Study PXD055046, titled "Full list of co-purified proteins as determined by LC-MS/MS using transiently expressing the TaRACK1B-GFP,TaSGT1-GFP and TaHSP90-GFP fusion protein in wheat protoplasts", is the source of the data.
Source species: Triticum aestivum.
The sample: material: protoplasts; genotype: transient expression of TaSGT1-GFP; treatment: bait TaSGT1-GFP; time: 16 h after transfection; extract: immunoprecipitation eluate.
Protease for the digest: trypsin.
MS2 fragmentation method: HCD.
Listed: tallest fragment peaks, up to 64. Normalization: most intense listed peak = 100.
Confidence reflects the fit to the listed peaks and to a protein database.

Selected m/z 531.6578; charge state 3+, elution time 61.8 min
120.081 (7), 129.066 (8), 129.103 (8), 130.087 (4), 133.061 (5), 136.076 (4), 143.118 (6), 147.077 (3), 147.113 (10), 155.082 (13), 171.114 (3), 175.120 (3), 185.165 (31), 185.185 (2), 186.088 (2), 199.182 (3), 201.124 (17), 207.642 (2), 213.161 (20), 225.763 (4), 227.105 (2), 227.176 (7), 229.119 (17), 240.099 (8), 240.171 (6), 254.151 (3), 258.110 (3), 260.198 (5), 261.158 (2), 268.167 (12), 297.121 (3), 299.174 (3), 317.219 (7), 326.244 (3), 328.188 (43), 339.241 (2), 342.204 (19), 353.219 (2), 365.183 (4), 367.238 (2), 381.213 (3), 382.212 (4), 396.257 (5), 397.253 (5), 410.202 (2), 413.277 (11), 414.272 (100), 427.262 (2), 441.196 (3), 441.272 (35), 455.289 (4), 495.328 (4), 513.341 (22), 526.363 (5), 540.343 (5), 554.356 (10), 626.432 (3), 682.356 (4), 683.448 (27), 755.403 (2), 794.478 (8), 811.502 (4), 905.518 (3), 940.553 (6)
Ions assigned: 147.11 -> y1 | 260.20 -> y2 | 317.22 -> y3 | 414.27 -> y4 | 207.64 -> y4++ | 513.34 -> y5 | 626.43 -> y6 | 683.45 -> y7 | 811.50 -> y8 | 940.55 -> y9 | 213.16 -> b2 | 328.19 -> b3 | 441.27 -> b4 | 554.36 -> b5 | 129.10 -> y1-H2O | 130.09 -> y1-NH3 | 794.48 -> y8-NH3 | 185.17 -> a2 | 413.28 -> a4 | 526.36 -> a5 | 143.12 -> internal GI-CO | 155.08 -> internal PG | 171.11 -> internal GI | 186.09 -> internal QG | 199.18 -> internal IL-CO | 201.12 -> internal DI-CO | 227.18 -> internal IL | 229.12 -> internal DI | 240.10 -> internal EQ-H2O | 254.15 -> internal VPG | 258.11 -> internal EQ | 268.17 -> internal PGI | 299.17 -> internal QGI | 326.24 -> internal ILV | 342.20 -> internal DIL | 455.29 -> internal ILVE
Shortlist:
- IVDILVEQGIVPGIK (confidence 0.99)
Chemical formula: C74H129N17O21
Monoisotopic mass: 1591.9549 Da
Intensity explained: 83%
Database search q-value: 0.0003
Observed mass: 1591.952 Da
Residues whose order the peaks leave open: I1-V2